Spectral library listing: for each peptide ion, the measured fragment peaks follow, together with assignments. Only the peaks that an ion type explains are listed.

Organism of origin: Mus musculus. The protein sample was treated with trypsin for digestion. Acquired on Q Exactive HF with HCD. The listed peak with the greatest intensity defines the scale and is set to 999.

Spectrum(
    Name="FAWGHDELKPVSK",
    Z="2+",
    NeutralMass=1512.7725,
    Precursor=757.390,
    peak_mz=[120.081,129.102,130.086,147.112,159.091,169.133,191.117,197.128,216.134,234.144,430.266,558.354,648.342,915.503,956.432,1109.585],
    RelativeIntensity=[537,762,140,199,970,209,102,125,90,839,999,89,118,143,139,118],
    annotation=["F immonium","y1-H2O","y1-NH3","y1","W immonium","internal PV-CO","a2","internal PV","y2-H2O","y2","y4","y5","y11^2","y8","b8","y10"]
)
Confidence: 99%